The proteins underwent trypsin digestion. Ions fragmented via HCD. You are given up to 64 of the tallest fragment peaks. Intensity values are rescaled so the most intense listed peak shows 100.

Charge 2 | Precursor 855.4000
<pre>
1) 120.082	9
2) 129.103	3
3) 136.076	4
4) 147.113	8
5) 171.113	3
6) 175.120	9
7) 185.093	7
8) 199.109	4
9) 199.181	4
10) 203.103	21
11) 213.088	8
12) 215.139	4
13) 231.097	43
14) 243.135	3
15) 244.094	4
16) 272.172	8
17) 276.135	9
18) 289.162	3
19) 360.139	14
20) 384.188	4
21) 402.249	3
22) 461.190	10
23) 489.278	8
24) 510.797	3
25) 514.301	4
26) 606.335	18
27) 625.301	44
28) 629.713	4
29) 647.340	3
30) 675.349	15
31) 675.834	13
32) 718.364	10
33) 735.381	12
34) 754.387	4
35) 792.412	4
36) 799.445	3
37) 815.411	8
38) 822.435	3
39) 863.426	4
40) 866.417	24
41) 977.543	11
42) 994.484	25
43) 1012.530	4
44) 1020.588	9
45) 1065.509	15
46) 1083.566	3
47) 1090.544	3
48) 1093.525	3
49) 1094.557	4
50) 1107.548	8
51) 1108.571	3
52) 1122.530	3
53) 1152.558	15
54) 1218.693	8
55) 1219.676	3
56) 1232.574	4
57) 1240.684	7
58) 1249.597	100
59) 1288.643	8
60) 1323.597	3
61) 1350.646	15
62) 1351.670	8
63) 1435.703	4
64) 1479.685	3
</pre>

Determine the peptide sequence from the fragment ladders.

The precursor m/z of 855.4000 at charge 2+ translates to a neutral mass of 1708.785 Da.

For the y series, read from the C-terminus and start from water plus a proton (19.018):
y1 175.120: +156.102 = R
y2 289.162: +114.042 = N
y3 402.249: +113.087 = L/I
y5 606.335: +204.086 = a gap that could be F + G
y6 735.381: +129.046 = E
y7 866.417: +131.036 = M
y8 994.484: +128.067 = Q
y9 1065.509: +71.025 = A
y10 1152.558: +87.049 = S
y11 1249.597: +97.039 = P
y12 1350.646: +101.049 = T
y13 1479.685: +129.039 = E
Subtracting the last y ion from MH+: 230.11 = a gap that could be E + T, or M + V

b ladder as read from the N-terminus, with a proton (1.007) as the base:
b2 231.097: +230.090 = a gap that could be E + T, or M + V
b3 360.139: +129.042 = E
b4 461.190: +101.051 = T

So far the sequence reads <230.090>ETPSAQME<204.086>LNR, with masses in place of the unread parts. I and L are not distinguished.

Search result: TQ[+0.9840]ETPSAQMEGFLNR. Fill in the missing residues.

- TQ[+0.9840]: calculated 230.090, observed 230.090
- GF: calculated 204.090, observed 204.086
Total: 1708.773 Da calculated, 1708.785 Da from the precursor.

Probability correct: 90%
Fragment assignments: 175.12 (y1) | 289.16 (y2) | 402.25 (y3) | 606.34 (y5) | 735.38 (y6) | 866.42 (y7) | 994.48 (y8) | 1065.51 (y9) | 1152.56 (y10) | 1249.60 (y11) | 625.30 (y11^2) | 1350.65 (y12) | 675.83 (y12^2) | 1479.69 (y13) | 231.10 (b2) | 360.14 (b3) | 461.19 (b4) | 718.36 (y6-17) | 1232.57 (y11-17) | 213.09 (b2-18) | 203.10 (a2) | 171.11 (int. TP-28) | 185.09 (int. PS) | 199.11 (int. TP) | 384.19 (int. PSAQ) | 120.08 (F immonium)